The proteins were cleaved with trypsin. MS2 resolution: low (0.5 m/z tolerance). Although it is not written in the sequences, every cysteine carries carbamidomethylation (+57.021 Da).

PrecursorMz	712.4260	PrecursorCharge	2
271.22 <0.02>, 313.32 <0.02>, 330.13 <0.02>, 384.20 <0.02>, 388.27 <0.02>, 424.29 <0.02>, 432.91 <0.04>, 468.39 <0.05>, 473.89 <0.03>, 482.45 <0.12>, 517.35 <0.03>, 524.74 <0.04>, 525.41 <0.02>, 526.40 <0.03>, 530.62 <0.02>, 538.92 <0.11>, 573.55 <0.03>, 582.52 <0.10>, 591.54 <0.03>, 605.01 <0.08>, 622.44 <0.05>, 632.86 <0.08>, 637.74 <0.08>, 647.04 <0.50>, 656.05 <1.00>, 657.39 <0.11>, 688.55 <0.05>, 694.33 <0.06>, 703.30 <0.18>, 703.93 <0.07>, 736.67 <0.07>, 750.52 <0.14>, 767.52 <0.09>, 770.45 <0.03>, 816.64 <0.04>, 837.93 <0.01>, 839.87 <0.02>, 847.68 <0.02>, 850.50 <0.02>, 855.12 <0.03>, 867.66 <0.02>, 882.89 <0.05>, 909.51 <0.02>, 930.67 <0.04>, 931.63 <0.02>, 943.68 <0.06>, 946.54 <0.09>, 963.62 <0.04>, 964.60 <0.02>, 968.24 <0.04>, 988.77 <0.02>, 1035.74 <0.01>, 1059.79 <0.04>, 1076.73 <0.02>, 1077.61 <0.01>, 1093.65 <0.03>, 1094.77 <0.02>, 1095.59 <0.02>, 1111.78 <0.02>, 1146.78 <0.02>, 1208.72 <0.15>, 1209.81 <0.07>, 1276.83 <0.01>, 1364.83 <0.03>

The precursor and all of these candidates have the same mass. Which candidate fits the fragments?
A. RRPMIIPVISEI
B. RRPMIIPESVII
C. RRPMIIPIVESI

A. Matched b and y ion counts: 13 for A, 8 for B and 10 for C.

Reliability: almost certain, 99%
Annotation: 313.32 b(2) | 330.13 y(3)-H2O | 482.45 b(8)++ | 538.92 b(9)++ | 582.52 b(10)++ | 647.04 b(11)++ | 657.39 y(6) | 703.30 prec-H2O++ | 750.52 b(6)-NH3 | 767.52 b(6) | 770.45 y(7) | 946.54 b(8)-NH3 | 963.62 b(8) | 964.60 b(8) isotope | 1059.79 b(9)-NH3 | 1076.73 b(9) | 1077.61 b(9) isotope | 1093.65 y(10)-H2O | 1094.77 y(10)-H2O isotope | 1146.78 b(10)-NH3